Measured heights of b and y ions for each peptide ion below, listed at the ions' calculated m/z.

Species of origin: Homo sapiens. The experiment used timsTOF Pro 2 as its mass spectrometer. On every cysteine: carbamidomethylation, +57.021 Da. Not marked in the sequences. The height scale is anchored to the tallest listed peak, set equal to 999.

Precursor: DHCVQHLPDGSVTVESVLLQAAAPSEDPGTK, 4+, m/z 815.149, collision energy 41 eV
248.160,474 y2
253.093,999 b2
305.182,486 y3
389.158,770 b6++
402.235,642 y4
413.124,965 b3
415.698,910 y8++
494.227,279 b8++
517.262,402 y5
586.283,380 y12++
623.767,714 b11++
673.301,698 b12++
723.825,625 b13++
733.336,804 y7
773.359,285 b14++
777.310,692 b6
830.389,698 y8
837.881,385 b15++
881.397,865 b16++
890.394,469 b7
901.426,391 y9
930.931,603 b17++
972.463,447 y10
987.473,737 b18++
1006.531,575 y20++
1043.500,357 y11
1108.044,569 b20++
1143.563,452 b21++
1171.559,636 y12
1246.527,212 b11
1284.643,586 y13
1345.595,290 b12

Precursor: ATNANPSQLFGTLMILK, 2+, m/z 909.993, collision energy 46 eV
260.197,821 y2
358.172,994 b4
373.281,507 y3
472.215,436 b5
504.321,385 y4
569.268,350 b6
617.405,527 y5
656.300,243 b7
718.453,269 y6
775.475,999 y7
897.442,573 b9
922.543,243 y8
1035.627,664 y9
1163.686,456 y10
1202.580,117 b12
1250.718,456 y11
1347.771,314 y12
1461.813,350 y13
1532.850,411 y14
1559.789,335 b15

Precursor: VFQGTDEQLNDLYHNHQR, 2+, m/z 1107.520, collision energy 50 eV
432.224,751 b4
440.236,903 y3
533.272,663 b5
554.279,599 y4
691.338,903 y5
777.341,823 b7
854.402,927 y6
905.400,743 b8
967.486,360 y7
1018.484,999 b9
1082.513,503 y8
1196.556,583 y9
1247.554,216 b11
1309.640,392 y10
1566.741,551 y12

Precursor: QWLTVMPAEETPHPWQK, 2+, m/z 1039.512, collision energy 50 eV
275.171,684 y2
315.145,469 b2
428.229,711 b3
529.277,999 b4
558.303,885 y4
628.345,630 b5
759.386,402 b6
792.415,617 y6
893.463,650 y7
1185.561,161 b10
1222.585,503 y10
1319.638,791 y11
1450.678,362 y12

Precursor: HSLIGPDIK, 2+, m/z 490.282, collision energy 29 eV
260.197,602 y2
338.182,999 b3
451.266,548 b4
472.277,539 y4
508.288,382 b5
529.298,294 y5
642.382,886 y6
720.367,578 b7
755.466,166 y7
842.498,470 y8

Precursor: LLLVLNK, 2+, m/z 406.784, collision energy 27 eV
227.175,463 b2
261.156,366 y2
374.240,123 y3
473.308,574 y4
586.392,918 y5
699.476,999 y6

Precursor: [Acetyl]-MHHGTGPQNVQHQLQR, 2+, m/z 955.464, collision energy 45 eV
448.176,860 b3
505.198,745 b4
663.267,999 b6
809.438,950 y6
1462.751,156 y13

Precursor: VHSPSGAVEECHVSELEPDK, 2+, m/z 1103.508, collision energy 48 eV
237.135,999 b2
324.167,557 b3
359.193,455 y3
488.235,282 y4
508.251,405 b5
601.319,388 y5
636.310,822 b7
730.362,371 y6
735.378,447 b8
817.394,578 y7
864.421,430 b9
916.462,261 y8
993.464,160 b10
1153.494,417 b11
1213.552,135 y10
1290.553,211 b12
1342.594,245 y11
1570.705,207 y13

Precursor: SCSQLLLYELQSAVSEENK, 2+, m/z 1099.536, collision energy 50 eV
335.102,713 b3
463.161,796 b4
576.245,420 b5
689.329,999 b6
802.413,725 b7
863.411,490 y8
991.469,528 y9
1207.603,503 b10
1233.596,274 y11
1396.659,299 y12
1422.693,585 b12

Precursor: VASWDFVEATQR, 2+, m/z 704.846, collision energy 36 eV
475.262,957 y4
604.305,390 y5
703.373,737 y6
706.320,999 b6
850.442,652 y7
965.469,460 y8
1238.580,645 y10

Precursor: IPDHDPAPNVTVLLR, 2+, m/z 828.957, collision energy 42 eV
401.287,385 y3
463.230,588 b4
578.257,468 b5
746.347,583 b7
911.567,999 y8
957.442,780 b9
982.604,333 y9
1056.511,401 b10
1079.657,489 y10
1194.684,375 y11

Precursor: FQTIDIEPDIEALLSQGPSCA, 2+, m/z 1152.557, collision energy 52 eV
377.182,781 b3
434.170,285 y4
491.192,707 y5
605.293,999 b5
619.250,748 y6
706.282,802 y7
718.377,387 b6
819.367,598 y8
847.420,775 b7
932.451,639 y9
1003.488,367 y10
1059.499,462 b9
1172.583,571 b10
1301.626,625 b11
1457.694,61 y14

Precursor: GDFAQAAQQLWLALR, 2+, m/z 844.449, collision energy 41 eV
288.203,718 y2
320.124,793 b3
359.240,580 y3
391.161,793 b4
472.324,749 y4
519.220,856 b5
590.257,999 b6
658.404,649 y5
661.294,518 b7
771.488,418 y6
899.546,624 y7
1027.605,325 y8
1098.642,587 y9
1169.679,256 y10
1216.575,343 b11
1297.738,337 y11
1368.775,362 y12

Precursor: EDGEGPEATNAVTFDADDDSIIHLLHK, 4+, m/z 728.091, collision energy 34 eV
431.141,423 b4
510.340,999 y4
647.399,396 y5
653.344,526 y11++
688.862,423 y12++
785.295,292 b8
819.910,567 y14++
870.434,400 y15++
873.567,653 y7
886.342,266 b9
919.968,153 y16++
1063.032,270 y19++
1211.598,423 y22++
1271.539,211 b13